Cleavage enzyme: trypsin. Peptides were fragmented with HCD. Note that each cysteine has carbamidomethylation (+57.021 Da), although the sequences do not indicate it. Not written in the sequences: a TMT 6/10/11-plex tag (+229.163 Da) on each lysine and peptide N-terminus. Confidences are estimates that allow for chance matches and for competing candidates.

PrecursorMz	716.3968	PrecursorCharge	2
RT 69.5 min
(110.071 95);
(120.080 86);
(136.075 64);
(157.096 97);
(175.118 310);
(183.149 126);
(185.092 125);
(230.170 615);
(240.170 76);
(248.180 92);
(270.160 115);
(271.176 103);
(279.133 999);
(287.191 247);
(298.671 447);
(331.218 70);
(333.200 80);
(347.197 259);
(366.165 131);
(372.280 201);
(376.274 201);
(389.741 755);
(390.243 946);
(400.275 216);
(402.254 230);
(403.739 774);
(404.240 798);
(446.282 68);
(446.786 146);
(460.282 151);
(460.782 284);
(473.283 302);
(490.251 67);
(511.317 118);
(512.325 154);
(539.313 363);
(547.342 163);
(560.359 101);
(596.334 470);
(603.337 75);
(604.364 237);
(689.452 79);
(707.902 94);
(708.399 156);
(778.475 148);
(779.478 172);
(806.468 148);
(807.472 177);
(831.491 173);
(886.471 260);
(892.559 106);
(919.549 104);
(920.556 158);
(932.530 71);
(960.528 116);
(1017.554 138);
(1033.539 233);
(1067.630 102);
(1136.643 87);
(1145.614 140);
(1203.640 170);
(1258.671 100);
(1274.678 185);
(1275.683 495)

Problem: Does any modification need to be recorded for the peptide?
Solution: No, nothing to report.

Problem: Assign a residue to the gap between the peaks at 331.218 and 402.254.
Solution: The observed gap, 71.036, agrees with the residue mass of alanine (A), 71.037.

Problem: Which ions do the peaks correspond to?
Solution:
mz,ion
279.133,y2 +PY
366.165,y3 +S
331.218,b1 +T
402.254,b2 +A
539.313,b3 +H
596.334,b4 +G
347.197,b5^2 +P
806.468,b6 +I
403.739,b6^2
919.549,b7 +L
460.282,b7^2
511.317,a3
778.475,a6
110.071,imm H
120.080,imm F
136.075,imm Y
230.170,cleaved tag
404.240,b6^2 iso1

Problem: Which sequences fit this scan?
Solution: TAHGPILFSPY
Match confidence: 0.99
Looks chimeric with: GLFGLNEGQLR, charge 2, m/z 716.91; its peaks: y1 175.118, b2 400.275, y4 473.283, b3 547.342, b4 604.364, b6 831.491, y8 886.471, b7 960.528, b8 1017.554, y9 1033.539, b9 1145.614